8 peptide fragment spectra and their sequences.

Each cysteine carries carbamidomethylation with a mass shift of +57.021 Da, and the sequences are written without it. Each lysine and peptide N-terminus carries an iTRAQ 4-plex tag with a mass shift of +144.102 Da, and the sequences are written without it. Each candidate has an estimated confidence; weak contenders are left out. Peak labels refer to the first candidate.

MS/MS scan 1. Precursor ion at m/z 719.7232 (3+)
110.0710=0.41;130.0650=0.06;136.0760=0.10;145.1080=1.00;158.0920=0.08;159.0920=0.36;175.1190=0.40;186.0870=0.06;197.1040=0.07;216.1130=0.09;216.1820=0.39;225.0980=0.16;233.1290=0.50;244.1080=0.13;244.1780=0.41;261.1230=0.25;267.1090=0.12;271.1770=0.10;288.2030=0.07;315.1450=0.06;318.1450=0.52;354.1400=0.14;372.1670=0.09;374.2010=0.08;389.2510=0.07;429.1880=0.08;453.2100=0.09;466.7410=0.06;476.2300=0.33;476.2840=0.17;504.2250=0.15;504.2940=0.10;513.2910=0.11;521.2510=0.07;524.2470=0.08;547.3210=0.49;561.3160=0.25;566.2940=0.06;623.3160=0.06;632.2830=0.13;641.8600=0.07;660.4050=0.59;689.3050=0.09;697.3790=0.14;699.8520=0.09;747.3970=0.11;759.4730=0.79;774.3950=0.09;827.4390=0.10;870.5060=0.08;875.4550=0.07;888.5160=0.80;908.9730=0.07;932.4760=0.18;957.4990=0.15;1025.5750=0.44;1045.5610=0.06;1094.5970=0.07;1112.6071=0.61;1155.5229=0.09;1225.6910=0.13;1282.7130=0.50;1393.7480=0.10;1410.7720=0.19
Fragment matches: 175.1190 = y1+ | 288.2030 = y2+ | 389.2510 = y3+ | 476.2840 = y4+ | 547.3210 = y5+ | 660.4050 = y6+ | 759.4730 = y7+ | 888.5160 = y8+ | 1025.5750 = y9+ | 513.2910 = y9++ | 1112.6071 = y10+ | 1225.6910 = y11+ | 1282.7130 = y12+ | 641.8600 = y12++ | 1410.7720 = y13+ | 827.4390 = y15++ | 908.9730 = y16++ | 957.4990 = y17++ | 244.1780 = b1+ | 504.2940 = b3+ | 561.3160 = b4+ | 747.3970 = b5+ | 875.4550 = b6+ | 932.4760 = b7+ | 1045.5610 = b8+ | 699.8520 = b11++ | 158.0920 = y1-NH3+ | 271.1770 = y2-NH3+ | 870.5060 = y8-H2O+ | 1094.5970 = y10-H2O+ | 1393.7480 = y13-NH3+ | 697.3790 = y13-NH3++ | 216.1820 = a1+ | 186.0870 = internal QG | 197.1040 = internal SH-CO | 216.1130 = internal GW-CO | 225.0980 = internal SH | 233.1290 = internal PY-CO | 244.1080 = internal GW | 261.1230 = internal PY | 267.1090 = internal HE | 315.1450 = internal WQ | 318.1450 = internal PYG | 354.1400 = internal SHE | 372.1670 = internal GWQ | 429.1880 = internal GWQG | 453.2100 = internal SHEV | 504.2250 = internal PYGW | 632.2830 = internal PYGWQ | 689.3050 = internal PYGWQG | 110.0710 = H immonium | 136.0760 = Y immonium | 159.0920 = W immonium | 145.1080 = intact tag
Candidate sequences:
* VPYGWQGLSHEVIASTLR 99%
Modified residues: only the fixed ones
Elemental formula: C96[13C]3H153N26[15N]O27
Calculated monoisotopic mass: 2156.1500 Da
Order not shown by the fragments: none

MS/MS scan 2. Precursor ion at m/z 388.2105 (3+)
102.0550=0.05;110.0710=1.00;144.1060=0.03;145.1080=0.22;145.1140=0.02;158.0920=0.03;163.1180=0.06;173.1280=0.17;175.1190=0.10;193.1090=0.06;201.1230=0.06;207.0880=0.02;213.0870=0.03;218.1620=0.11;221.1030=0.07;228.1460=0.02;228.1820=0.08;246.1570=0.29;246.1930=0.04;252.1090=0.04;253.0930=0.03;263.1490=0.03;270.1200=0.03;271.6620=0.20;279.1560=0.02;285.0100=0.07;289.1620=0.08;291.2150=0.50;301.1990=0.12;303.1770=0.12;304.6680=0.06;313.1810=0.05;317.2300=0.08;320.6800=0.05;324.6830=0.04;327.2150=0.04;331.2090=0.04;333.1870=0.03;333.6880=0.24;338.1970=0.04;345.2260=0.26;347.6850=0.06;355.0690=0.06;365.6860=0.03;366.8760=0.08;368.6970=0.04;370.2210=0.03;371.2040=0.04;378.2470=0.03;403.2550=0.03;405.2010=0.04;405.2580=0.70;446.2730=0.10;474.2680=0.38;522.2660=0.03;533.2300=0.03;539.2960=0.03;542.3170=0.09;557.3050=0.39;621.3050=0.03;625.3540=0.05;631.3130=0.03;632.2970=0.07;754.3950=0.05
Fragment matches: 291.2150 = y1+ | 405.2580 = y2+ | 542.3170 = y3+ | 271.6620 = y3++ | 246.1570 = b1+ | 345.2260 = b2+ | 474.2680 = b3+ | 621.3050 = b4+ | 263.1490 = y3-NH3++ | 625.3540 = y4-CH4SO+ | 754.3950 = y5-CH4SO+ | 327.2150 = b2-H2O+ | 557.3050 = b4-CH4SO+ | 218.1620 = a1+ | 317.2300 = a2+ | 446.2730 = a3+ | 366.8760 = parent-CH4SO+++ | 252.1090 = internal HN | 102.0550 = E immonium | 110.0710 = H immonium | 145.1080 = intact tag
Candidate sequences:
* TVEM[Oxidation]HNK 98%
Modified residues: oxidation on M4
Elemental formula: C43[13C]6H83N13[15N]2O15S
Calculated monoisotopic mass: 1161.6056 Da
Order not shown by the fragments: none

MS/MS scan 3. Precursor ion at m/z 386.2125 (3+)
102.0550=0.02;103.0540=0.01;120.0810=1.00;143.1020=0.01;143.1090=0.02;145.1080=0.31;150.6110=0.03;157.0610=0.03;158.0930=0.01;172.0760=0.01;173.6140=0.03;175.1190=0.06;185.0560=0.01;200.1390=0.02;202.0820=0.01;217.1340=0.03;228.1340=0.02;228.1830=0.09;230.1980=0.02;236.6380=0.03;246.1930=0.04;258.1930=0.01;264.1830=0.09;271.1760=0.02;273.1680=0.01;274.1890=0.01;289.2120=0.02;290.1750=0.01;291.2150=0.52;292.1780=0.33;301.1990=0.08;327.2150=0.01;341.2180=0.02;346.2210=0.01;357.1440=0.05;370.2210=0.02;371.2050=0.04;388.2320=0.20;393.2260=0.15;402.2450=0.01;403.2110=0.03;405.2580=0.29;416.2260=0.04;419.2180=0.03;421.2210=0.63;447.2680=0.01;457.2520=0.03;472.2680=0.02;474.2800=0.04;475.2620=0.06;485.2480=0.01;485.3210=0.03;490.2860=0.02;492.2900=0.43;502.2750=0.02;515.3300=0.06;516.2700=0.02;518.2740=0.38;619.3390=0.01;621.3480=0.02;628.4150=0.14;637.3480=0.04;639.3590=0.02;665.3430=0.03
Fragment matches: 291.2150 = y1+ | 405.2580 = y2+ | 492.2900 = y3+ | 639.3590 = y4+ | 292.1780 = b1+ | 421.2210 = b2+ | 518.2740 = b3+ | 665.3430 = b4+ | 274.1890 = y1-NH3+ | 388.2320 = y2-NH3+ | 474.2800 = y3-H2O+ | 475.2620 = y3-NH3+ | 621.3480 = y4-H2O+ | 403.2110 = b2-H2O+ | 264.1830 = a1+ | 393.2260 = a2+ | 637.3480 = a4+ | 202.0820 = internal SN | 102.0550 = E immonium | 120.0810 = F immonium | 145.1080 = intact tag
Candidate sequences:
* FEPFSNK 99%
Modified residues: only the fixed ones
Elemental formula: C49[13C]6H81N11[15N]2O14
Calculated monoisotopic mass: 1155.6168 Da
Order not shown by the fragments: none

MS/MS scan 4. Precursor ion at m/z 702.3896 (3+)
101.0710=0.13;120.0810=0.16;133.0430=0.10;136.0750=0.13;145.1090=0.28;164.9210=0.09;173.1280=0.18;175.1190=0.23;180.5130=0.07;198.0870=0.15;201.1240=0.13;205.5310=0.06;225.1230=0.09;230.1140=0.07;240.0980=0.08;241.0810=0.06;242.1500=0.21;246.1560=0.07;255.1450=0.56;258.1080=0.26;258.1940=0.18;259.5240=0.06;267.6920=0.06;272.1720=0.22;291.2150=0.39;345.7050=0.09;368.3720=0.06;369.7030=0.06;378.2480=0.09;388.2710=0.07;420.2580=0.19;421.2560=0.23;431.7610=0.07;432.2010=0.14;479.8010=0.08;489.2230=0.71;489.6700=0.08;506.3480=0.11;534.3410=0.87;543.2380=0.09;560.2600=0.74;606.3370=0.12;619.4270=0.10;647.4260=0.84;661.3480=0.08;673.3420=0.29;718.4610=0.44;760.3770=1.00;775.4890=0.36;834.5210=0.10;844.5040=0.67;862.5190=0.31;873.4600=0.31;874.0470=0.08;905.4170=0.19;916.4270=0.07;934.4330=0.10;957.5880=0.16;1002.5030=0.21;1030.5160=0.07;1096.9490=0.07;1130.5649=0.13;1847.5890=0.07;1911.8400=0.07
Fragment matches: 175.1190 = y1+ | 272.1720 = y2+ | 432.2010 = y3+ | 489.2230 = y4+ | 560.2600 = y5+ | 673.3420 = y6+ | 760.3770 = y7+ | 873.4600 = y8+ | 1002.5030 = y9+ | 1130.5649 = y10+ | 258.1940 = b1+ | 421.2560 = b2+ | 534.3410 = b3+ | 647.4260 = b4+ | 718.4610 = b5+ | 775.4890 = b6+ | 862.5190 = b7+ | 255.1450 = y2-NH3+ | 543.2380 = y5-NH3+ | 844.5040 = b7-H2O+ | 957.5880 = b8-H2O+ | 506.3480 = a3+ | 619.4270 = a4+ | 834.5210 = a7+ | 173.1280 = internal SL-CO | 201.1240 = internal SL | 230.1140 = internal QE-CO | 240.0980 = internal QE-H2O | 242.1500 = internal LQ | 258.1080 = internal QE | 101.0710 = Q immonium | 133.0430 = C(cam) immonium | 136.0750 = Y immonium | 145.1090 = intact tag
Candidate sequences:
* LYLLAGSLQELSLAGCPR 99%
Modified residues: only the fixed ones
Elemental formula: C91[13C]3H157N24[15N]O27S
Calculated monoisotopic mass: 2104.1472 Da
Order not shown by the fragments: none

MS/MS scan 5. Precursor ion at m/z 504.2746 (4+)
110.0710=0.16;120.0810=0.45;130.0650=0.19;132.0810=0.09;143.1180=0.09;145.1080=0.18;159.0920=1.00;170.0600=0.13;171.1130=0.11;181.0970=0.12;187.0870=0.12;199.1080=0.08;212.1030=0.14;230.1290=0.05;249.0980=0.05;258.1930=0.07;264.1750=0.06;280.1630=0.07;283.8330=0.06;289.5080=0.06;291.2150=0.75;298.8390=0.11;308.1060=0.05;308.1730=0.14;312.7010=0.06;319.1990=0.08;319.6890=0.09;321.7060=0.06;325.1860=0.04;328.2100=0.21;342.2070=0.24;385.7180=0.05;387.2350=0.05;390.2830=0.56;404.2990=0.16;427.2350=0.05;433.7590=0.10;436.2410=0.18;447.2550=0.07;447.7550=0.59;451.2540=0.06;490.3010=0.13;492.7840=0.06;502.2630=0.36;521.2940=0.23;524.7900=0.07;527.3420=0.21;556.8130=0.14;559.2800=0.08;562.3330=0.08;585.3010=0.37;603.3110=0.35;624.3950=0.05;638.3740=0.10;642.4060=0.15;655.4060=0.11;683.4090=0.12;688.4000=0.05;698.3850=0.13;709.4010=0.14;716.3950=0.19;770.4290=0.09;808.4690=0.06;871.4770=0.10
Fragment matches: 291.2150 = y1+ | 390.2830 = y2+ | 527.3420 = y3+ | 264.1750 = y3++ | 655.4060 = y4+ | 770.4290 = y5+ | 385.7180 = y5++ | 871.4770 = y6+ | 436.2410 = y6++ | 492.7840 = y7++ | 521.2940 = y8++ | 556.8130 = y9++ | 258.1930 = b1+ | 387.2350 = b2+ | 502.2630 = b3+ | 603.3110 = b4+ | 716.3950 = b5+ | 638.3740 = y4-NH3+ | 319.6890 = y4-NH3++ | 427.2350 = y6-H2O++ | 585.3010 = b4-H2O+ | 698.3850 = b5-H2O+ | 688.4000 = a5+ | 143.1180 = internal GL-CO | 171.1130 = internal GL | 110.0710 = H immonium | 159.0920 = W immonium | 145.1080 = intact tag
Candidate sequences:
* LEDTLWAGLTDQHVK 99%
Modified residues: only the fixed ones
Elemental formula: C85[13C]6H144N22[15N]2O27
Calculated monoisotopic mass: 2013.0775 Da
Order not shown by the fragments: none

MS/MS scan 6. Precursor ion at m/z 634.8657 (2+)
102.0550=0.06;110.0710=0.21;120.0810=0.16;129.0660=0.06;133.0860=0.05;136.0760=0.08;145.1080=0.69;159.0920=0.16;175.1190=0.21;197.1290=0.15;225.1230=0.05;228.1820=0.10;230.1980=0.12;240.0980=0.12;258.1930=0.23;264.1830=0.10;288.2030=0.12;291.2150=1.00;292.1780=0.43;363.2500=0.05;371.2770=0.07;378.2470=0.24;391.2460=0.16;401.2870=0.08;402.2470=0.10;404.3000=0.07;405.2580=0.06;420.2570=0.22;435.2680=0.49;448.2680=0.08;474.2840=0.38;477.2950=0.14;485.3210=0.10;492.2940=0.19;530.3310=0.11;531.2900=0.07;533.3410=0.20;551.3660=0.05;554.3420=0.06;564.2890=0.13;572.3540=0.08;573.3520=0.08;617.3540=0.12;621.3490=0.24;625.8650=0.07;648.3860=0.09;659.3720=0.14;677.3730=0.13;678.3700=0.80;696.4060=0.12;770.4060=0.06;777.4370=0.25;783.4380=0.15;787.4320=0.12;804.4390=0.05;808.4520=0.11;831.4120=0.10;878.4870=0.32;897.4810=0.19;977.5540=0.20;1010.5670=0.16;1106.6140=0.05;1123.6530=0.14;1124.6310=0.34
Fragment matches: 291.2150 = y1+ | 378.2470 = y2+ | 435.2680 = y3+ | 621.3490 = y4+ | 678.3700 = y5+ | 777.4370 = y6+ | 878.4870 = y7+ | 977.5540 = y8+ | 292.1780 = b1+ | 391.2460 = b2+ | 492.2940 = b3+ | 648.3860 = b5+ | 474.2840 = b3-H2O+ | 573.3520 = b4-H2O+ | 264.1830 = a1+ | 363.2500 = a2+ | 625.8650 = parent-H2O++ | 120.0810 = F immonium | 159.0920 = W immonium | 145.1080 = intact tag
Candidate sequences:
* FVTVGWGSK 99%
Modified residues: only the fixed ones
Elemental formula: C55[13C]6H93N13[15N]2O14
Calculated monoisotopic mass: 1267.7168 Da
Order not shown by the fragments: none

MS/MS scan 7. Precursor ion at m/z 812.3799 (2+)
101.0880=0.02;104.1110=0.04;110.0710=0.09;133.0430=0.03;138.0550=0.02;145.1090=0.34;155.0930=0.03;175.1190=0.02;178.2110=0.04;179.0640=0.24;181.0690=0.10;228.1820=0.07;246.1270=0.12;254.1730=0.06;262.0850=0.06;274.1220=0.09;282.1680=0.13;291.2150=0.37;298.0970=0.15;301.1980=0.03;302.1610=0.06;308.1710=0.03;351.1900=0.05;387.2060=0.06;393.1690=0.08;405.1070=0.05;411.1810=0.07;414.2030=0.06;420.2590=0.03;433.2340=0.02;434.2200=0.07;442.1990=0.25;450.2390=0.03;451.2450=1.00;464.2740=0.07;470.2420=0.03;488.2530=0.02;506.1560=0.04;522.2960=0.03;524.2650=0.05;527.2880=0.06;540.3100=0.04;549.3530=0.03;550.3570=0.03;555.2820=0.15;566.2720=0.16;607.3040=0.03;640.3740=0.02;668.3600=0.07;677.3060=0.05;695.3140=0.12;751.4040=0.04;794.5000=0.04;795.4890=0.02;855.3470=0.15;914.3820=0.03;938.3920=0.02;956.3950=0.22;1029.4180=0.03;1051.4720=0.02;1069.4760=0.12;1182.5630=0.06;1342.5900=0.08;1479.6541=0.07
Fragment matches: 291.2150 = y1+ | 451.2450 = y2+ | 566.2720 = y3+ | 695.3140 = y4+ | 855.3470 = y5+ | 956.3950 = y6+ | 1069.4760 = y7+ | 1182.5630 = y8+ | 1342.5900 = y9+ | 282.1680 = b1+ | 442.1990 = b2+ | 555.2820 = b3+ | 668.3600 = b4+ | 433.2340 = y2-H2O+ | 434.2200 = y2-NH3+ | 677.3060 = y4-H2O+ | 1051.4720 = y7-H2O+ | 751.4040 = b5-H2O+ | 254.1730 = a1+ | 414.2030 = a2+ | 527.2880 = a3+ | 640.3740 = a4+ | 246.1270 = internal CL-CO | 262.0850 = internal TC | 274.1220 = internal CL | 387.2060 = internal CLL | 405.1070 = internal CED | 488.2530 = internal CLLT | 506.1560 = internal TCED | 110.0710 = H immonium | 133.0430 = C(cam) immonium | 145.1090 = intact tag
Candidate sequences:
* HCLLTCEDCK 99%
Modified residues: only the fixed ones
Elemental formula: C60[13C]6H110N18[15N]2O21S3
Calculated monoisotopic mass: 1622.7459 Da
Order not shown by the fragments: none

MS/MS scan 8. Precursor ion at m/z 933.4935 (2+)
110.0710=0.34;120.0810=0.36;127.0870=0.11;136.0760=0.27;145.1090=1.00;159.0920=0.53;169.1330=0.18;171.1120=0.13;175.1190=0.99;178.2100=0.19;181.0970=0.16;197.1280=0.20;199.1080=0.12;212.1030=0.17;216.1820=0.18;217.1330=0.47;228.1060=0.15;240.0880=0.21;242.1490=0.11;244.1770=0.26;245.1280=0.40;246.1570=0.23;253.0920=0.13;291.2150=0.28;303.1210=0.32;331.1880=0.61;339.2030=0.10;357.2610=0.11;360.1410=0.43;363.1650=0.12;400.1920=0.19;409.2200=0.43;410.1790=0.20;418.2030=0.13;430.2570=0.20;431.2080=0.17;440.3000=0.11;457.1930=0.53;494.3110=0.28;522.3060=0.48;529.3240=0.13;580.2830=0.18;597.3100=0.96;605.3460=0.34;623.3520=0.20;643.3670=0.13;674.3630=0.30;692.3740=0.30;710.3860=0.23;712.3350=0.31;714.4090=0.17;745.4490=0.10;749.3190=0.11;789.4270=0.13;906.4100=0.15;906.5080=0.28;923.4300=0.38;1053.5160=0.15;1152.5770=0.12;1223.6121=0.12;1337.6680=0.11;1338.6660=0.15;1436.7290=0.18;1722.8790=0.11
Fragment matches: 175.1190 = y1+ | 1053.5160 = y9+ | 1152.5770 = y10+ | 1223.6121 = y11+ | 1337.6680 = y12+ | 1436.7290 = y13+ | 331.1880 = b1+ | 430.2570 = b2+ | 529.3240 = b3+ | 643.3670 = b4+ | 714.4090 = b5+ | 120.0810 = F immonium | 159.0920 = W immonium | 145.1090 = intact tag | 1338.6660 = y12+ isotope
Candidate sequences:
* WVVNAVNCSLFSAVR 99%
Modified residues: only the fixed ones
Elemental formula: C81[13C]3H132N23[15N]O22S
Calculated monoisotopic mass: 1864.9740 Da
Order not shown by the fragments: N7-V14

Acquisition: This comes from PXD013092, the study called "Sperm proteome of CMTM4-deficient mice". The sample was taken from Mus musculus. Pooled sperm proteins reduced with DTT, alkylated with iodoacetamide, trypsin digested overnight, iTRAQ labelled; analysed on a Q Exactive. Sample details: material: sperm; itraq mix: Cmtm4 knockout and wild type. Cleavage enzyme: trypsin. Instrument | Q Exactive.